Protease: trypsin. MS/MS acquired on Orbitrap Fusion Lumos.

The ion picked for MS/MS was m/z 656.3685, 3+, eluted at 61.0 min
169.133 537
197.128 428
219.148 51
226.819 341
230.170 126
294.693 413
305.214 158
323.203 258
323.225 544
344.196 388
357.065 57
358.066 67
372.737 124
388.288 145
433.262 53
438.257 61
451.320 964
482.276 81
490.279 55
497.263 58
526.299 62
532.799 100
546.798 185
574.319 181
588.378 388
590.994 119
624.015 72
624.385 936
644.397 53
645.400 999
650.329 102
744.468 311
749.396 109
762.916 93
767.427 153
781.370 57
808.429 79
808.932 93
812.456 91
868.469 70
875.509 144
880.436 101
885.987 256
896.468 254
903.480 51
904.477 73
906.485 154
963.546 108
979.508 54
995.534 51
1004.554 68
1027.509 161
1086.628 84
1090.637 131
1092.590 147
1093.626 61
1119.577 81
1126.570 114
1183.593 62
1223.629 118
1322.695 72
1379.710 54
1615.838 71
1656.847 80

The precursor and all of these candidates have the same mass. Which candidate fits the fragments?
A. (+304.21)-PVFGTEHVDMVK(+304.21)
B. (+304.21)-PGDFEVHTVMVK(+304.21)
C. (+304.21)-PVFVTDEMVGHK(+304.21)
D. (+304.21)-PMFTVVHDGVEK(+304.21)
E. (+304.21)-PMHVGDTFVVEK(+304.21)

C, peptide (+304.21)-PVFVTDEMVGHK(+304.21). Matched b and y ions stand at 1 for A, 2 for B, 16 for C, 1 for D and 1 for E.

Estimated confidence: very high
Marked peaks: {"y1": 451.320, "y2": 588.378, "y2++": 294.693, "y3": 645.400, "y3++": 323.203, "y4": 744.468, "y4++": 372.737, "y5": 875.509, "y5++": 438.257, "y6": 1004.554, "y7": 1119.577, "b6": 963.546, "b7": 1092.590, "b8": 1223.629, "b9": 1322.695, "b10": 1379.710, "tag ion": 305.214}